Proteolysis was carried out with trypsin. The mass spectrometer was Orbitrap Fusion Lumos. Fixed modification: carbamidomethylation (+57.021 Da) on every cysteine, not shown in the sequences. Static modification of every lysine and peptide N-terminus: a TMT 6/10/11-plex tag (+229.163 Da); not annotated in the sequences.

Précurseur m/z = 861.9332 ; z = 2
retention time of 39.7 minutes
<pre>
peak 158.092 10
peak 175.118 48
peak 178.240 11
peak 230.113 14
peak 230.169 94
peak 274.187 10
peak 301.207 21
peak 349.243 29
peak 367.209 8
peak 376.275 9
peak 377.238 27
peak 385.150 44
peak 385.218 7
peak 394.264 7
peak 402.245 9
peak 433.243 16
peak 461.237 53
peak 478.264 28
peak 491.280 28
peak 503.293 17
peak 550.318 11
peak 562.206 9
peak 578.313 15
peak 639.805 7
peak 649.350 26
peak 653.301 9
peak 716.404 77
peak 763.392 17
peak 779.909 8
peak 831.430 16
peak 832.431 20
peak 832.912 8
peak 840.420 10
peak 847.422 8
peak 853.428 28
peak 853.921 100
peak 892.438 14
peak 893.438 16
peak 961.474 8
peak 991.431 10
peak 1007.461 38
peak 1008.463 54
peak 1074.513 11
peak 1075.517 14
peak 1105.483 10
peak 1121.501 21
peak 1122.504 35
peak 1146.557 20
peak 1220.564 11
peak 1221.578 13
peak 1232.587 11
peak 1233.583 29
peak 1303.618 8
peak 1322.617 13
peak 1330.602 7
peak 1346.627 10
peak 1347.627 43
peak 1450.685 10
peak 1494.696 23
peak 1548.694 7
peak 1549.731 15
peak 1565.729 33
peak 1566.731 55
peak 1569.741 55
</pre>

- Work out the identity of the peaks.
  {"158.092": "y1-NH3", "175.118": "y1", "230.169": "intact tag", "274.187": "y2", "349.243": "a1", "377.238": "b1", "385.218": "y3-NH3", "402.245": "y3", "491.280": "b2", "503.293": "y4", "550.318": "a3", "578.313": "b3", "649.350": "b4", "716.404": "y6", "763.392": "b5", "831.430": "y7", "892.438": "b6", "893.438": "b6 13C", "1007.461": "b7", "1074.513": "y9", "1075.517": "y9 13C", "1121.501": "b8", "1220.564": "b9", "1221.578": "b9 13C", "1232.587": "y11", "1303.618": "b10-H2O", "1346.627": "y12"}

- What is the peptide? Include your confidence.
  #1 FNSANEDNVTQVR (prob. 0.99)

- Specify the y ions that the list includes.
  y1, y2, y3, y4, y6, y7, y9, y11 and y12.

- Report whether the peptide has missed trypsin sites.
  Missed cleavages: none.